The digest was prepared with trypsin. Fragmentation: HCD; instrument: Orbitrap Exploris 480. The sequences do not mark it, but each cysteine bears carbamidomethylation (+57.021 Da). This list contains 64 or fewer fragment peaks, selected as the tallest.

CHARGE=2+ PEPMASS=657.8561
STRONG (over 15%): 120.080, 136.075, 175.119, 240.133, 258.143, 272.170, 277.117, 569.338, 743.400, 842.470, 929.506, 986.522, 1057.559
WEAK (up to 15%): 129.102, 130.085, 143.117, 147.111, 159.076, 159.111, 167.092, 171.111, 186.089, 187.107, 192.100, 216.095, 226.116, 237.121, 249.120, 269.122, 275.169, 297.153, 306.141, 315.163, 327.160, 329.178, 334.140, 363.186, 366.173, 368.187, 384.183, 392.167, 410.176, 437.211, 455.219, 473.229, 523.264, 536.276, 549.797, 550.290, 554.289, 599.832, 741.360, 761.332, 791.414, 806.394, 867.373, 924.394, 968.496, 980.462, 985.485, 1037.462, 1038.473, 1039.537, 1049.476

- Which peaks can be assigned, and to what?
  m/z 175.12: y_1 +R
m/z 272.17: y_2 +P
m/z 569.34: y_5 +PSI
m/z 743.40: y_7 +SS
m/z 842.47: y_8 +V
m/z 929.51: y_9 +S
m/z 986.52: y_10 +G
m/z 1057.56: y_11 +A
m/z 159.08: b_2 +AS
m/z 258.14: b_3 +V
m/z 329.18: b_4 +A
m/z 473.23: b_6 +GS
m/z 240.13: b_3-18
m/z 368.19: b_5-18
m/z 455.22: b_6-18
m/z 554.29: b_7-18
m/z 143.12: internal VA-28
m/z 159.11: internal SV-28
m/z 171.11: internal VA
m/z 187.11: internal SV
m/z 216.10: internal AGS
m/z 315.16: internal SVAG

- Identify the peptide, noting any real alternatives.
  ASVAGSVSSPSIPR
Match confidence: 99%

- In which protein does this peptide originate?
  Isoform a of Serine/threonine-protein kinase tousled-like 1 (tlk-1, P34314-2), residues 936 to 949 (shared; other genes: 1).